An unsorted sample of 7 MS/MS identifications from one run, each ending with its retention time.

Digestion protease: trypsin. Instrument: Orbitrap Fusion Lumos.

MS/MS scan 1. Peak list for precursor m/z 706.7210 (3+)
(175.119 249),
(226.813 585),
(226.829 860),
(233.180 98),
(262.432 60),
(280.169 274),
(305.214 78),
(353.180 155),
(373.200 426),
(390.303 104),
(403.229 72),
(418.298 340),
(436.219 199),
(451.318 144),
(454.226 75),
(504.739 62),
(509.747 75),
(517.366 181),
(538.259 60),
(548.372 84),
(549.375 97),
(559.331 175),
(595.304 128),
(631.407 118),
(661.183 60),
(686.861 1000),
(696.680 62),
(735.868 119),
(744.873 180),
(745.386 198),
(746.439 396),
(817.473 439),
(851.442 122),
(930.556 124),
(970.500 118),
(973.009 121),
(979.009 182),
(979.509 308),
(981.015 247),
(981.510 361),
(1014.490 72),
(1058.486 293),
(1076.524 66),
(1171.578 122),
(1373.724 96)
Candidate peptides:
* [TMTpro]-LVNN[Deamidated]AILGGTDADRVER	confident, 99%
Assignments: y13(2+) = 686.861; b5 = 817.473; y6(2+) = 373.200; b4 = 746.439; b1 = 418.298; y10-NH3 = 1058.486; y4(2+) = 280.169; y1 = 175.119; b2 = 517.366; y4 = 559.331; b6 = 930.556; y11-NH3 = 1171.578; y14-NH3(2+) = 735.868; b3 = 631.407; a1 = 390.303; intact tag = 305.214; y9(2+) = 509.747; y3 = 403.229; y10(2+) = 538.259
Recorded at 63.5 min

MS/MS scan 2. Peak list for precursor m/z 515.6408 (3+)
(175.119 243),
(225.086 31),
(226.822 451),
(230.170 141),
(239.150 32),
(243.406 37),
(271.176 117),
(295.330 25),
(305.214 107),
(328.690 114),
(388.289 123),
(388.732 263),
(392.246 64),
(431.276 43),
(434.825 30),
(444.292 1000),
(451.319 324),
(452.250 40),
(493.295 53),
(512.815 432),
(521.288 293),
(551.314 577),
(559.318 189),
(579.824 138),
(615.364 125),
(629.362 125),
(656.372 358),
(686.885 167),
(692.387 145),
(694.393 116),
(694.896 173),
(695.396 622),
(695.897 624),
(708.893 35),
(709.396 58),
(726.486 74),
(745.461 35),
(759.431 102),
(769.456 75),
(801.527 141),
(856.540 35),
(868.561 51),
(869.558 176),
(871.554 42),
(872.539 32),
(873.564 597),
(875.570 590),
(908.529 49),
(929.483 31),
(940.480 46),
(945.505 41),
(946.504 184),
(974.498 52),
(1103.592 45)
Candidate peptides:
* [TMTpro]-SEVRLPN[Deamidated]GVLR	confident, 99%
Assignments: y4 = 444.292; b7(2+) = 551.314; y9(2+) = 512.815; y6 = 656.372; b2 = 521.288; b4(2+) = 388.732; y1 = 175.119; y5 = 559.318; b8(2+) = 579.824; b9(2+) = 629.362; y2-NH3 = 271.176; y6(2+) = 328.690; intact tag = 305.214; b4-NH3 = 759.431; y7 = 769.456; b1 = 392.246; a2 = 493.295; y8-NH3 = 908.529
Recorded at 60.6 min

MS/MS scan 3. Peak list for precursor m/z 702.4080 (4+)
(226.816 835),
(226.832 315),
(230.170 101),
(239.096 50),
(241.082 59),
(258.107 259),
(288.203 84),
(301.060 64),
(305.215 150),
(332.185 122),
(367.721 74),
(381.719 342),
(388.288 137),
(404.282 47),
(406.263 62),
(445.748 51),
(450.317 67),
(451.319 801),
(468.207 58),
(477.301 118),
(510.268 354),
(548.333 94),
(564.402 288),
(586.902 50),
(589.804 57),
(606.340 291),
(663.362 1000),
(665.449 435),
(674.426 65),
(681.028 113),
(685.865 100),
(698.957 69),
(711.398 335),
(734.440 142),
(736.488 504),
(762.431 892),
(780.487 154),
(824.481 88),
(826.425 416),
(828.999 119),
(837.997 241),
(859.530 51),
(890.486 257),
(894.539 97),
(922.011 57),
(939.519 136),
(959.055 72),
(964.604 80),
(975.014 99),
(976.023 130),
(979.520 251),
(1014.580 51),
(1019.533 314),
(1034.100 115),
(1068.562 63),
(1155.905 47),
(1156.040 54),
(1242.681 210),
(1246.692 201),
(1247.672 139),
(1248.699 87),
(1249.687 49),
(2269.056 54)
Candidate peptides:
* [TMTpro]-TAEGVQEIDYK[TMTpro]DIATLK[TMTpro]	confident, 99%
Assignments: b4 = 663.362; b5 = 762.431; y1 = 451.319; y4 = 736.488; y3 = 665.449; internal DYK[TMTpro]D = 826.425; internal DYK[TMTpro] = 711.398; b7 = 1019.533; b3 = 606.340; y2 = 564.402; internal QE = 258.107; b6 = 890.486; b12(2+) = 979.520; y9(2+) = 837.997; y8(2+) = 780.487; intact tag = 305.215; a5 = 734.440; y9-H2O(2+) = 828.999; b2 = 477.301; y10(2+) = 894.539; internal K[TMTpro]D = 548.333; internal IDYK[TMTpro] = 824.481; y6 = 964.604; y11(2+) = 959.055; y7(2+) = 698.957; b1 = 406.263; b11(2+) = 922.011; y12-NH3(2+) = 1014.580
Recorded at 75.6 min

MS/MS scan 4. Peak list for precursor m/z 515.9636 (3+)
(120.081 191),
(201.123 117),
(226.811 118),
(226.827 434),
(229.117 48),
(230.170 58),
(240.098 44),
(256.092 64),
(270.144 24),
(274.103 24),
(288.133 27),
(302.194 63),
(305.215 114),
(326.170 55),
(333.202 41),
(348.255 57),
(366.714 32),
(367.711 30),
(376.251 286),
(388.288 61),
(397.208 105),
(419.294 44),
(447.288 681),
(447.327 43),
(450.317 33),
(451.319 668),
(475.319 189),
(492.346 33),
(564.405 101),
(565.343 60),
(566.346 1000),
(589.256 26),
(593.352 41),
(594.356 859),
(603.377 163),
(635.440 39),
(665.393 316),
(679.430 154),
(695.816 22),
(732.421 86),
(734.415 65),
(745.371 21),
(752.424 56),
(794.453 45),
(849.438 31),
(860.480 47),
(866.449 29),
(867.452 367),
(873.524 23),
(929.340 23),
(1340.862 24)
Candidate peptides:
* [TMTpro]-AAFASDLDK[TMTpro]	confident, 99%
Assignments: y2 = 566.346; b3 = 594.356; b2 = 447.288; y1 = 451.319; b6 = 867.452; b4 = 665.393; b1 = 376.251; immonium F = 120.081; y3 = 679.430; internal DL-CO = 201.123; intact tag = 305.215; b5-H2O = 734.415; internal ASD-H2O = 256.092; a1 = 348.255; b5 = 752.424; internal DL = 229.117; y4 = 794.453; a2 = 419.294; b6-H2O = 849.438; internal ASD = 274.103
Recorded at 63.3 min

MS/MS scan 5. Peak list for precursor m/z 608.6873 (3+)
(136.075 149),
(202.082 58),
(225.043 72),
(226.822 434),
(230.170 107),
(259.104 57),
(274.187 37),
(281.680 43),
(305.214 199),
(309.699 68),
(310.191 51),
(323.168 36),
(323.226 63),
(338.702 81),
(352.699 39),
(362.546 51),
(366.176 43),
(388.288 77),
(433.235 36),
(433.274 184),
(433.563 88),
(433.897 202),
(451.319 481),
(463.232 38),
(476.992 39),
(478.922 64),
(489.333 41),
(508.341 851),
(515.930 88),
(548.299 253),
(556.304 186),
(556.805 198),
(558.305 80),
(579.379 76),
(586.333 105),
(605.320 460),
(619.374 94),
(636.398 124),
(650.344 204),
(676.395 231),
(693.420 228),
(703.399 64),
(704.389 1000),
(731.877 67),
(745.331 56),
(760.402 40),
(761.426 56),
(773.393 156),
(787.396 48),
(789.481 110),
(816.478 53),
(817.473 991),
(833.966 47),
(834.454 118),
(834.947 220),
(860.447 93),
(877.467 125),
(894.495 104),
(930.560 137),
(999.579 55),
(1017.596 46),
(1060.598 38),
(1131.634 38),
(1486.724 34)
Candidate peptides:
* [TMTpro]-QN[Deamidated]GVLISNGQGK[TMTpro]	confident, 99%
Assignments: b4 = 704.389; b5 = 817.473; y2 = 508.341; y1 = 451.319; b3 = 605.320; b2 = 548.299; y4-NH3 = 676.395; y4 = 693.420; intact tag = 305.214; b1 = 433.274; b6 = 930.560; y6-NH3 = 877.467; y3 = 636.398; a5 = 789.481; y6 = 894.495; y3-NH3 = 619.374; y4-NH3(2+) = 338.702; internal SN = 202.082; internal SNG = 259.104; b7-H2O = 999.579; y3-NH3(2+) = 310.191; b7 = 1017.596; b8 = 1131.634
Recorded at 52.9 min

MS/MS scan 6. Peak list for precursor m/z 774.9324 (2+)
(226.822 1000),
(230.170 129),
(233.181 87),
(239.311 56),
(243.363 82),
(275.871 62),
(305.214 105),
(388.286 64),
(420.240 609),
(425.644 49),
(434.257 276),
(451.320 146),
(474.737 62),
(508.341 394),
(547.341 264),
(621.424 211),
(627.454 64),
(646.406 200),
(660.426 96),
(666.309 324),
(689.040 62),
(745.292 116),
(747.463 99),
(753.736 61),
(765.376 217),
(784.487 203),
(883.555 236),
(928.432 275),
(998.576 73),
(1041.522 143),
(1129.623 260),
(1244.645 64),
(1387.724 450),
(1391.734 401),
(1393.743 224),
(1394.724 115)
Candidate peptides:
* [TMTpro]-N[Deamidated]MDVYLGK[TMTpro]	confident, 99%
Assignments: b1 = 420.240; y2 = 508.341; b3 = 666.309; b5 = 928.432; y7 = 1129.623; y5 = 883.555; b4 = 765.376; y3 = 621.424; y4 = 784.487; y1 = 451.320; b6 = 1041.522; intact tag = 305.214; y6 = 998.576
Recorded at 70.5 min

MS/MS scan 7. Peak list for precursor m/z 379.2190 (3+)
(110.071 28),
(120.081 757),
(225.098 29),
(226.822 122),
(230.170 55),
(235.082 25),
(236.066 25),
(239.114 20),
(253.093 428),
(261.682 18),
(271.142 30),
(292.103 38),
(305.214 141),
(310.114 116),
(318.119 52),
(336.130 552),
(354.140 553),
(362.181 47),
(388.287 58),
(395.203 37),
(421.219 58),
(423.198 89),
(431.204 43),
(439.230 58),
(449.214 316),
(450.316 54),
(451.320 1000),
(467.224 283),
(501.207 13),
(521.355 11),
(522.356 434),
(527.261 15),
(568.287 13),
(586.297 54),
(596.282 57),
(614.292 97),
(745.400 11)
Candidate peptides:
* DHTLFAK[TMTpro]	confident, 98%
Assignments: y1 = 451.320; immonium F = 120.081; b3 = 354.140; b3-H2O = 336.130; y2 = 522.356; b2 = 253.093; b4-H2O = 449.214; b4 = 467.224; intact tag = 305.214; b5 = 614.292; a4 = 439.230; b5-H2O = 596.282; a5 = 586.297; a2 = 225.098; immonium H = 110.071; b2-H2O = 235.082; internal HT = 239.114; y2(2+) = 261.682
Recorded at 49.3 min